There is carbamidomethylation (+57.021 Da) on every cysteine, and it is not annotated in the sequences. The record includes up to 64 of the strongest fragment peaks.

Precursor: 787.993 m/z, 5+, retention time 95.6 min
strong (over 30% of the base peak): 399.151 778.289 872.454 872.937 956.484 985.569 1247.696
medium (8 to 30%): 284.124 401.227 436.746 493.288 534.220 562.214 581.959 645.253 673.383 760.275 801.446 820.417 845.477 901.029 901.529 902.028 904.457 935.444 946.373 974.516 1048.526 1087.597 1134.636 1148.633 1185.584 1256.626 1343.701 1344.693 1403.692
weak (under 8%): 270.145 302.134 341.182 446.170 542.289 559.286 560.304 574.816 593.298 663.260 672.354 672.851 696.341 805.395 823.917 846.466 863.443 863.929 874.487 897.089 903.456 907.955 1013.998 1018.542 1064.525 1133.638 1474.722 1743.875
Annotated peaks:
mz,ion
820.417,y7
935.444,y8
1048.526,y9
1185.584,y10
593.298,y10(2+)
1256.626,y11
1403.692,y12
1474.722,y13
823.917,y15(2+)
1743.875,y16
581.959,y16(3+)
907.955,y17(2+)
956.484,y18(2+)
1013.998,y19(2+)
1064.525,y20(2+)
897.089,y25(3+)
560.304,b6
673.383,b7
801.446,b8
401.227,b8(2+)
436.746,b9(2+)
985.569,b10
493.288,b10(2+)
1148.633,b11
574.816,b11(2+)
1247.696,b12
863.443,y16-18(2+)
863.929,y16-17(2+)
542.289,b6-18
270.145,int(PAT)
284.124,int(PAD)
341.182,int(APAT)
399.151,int(PADD)
559.286,int(PATAFA)
562.214,int(PADDY)
663.260,int(PADDYT)
Proposed peptides:
1. KGSVTSIQAIYVPADDYTDPAPATAFAHLDSTTNLER (confidence 99%)
Mods: none | Organism: Streptococcus mutans | Measured neutral mass: 3934.929 Da | Stretches of unproven order: K1-S6, P13-Y17, A23-T24, S31-R37

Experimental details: The sample analysed here came from Streptococcus mutans serotype C. Experimental condition: material: cytoplasmic membrane; medium: Terleckyj defined medium; genotype: wild type. The sample was digested using trypsin. Mass spectrometer: Q Exactive HF.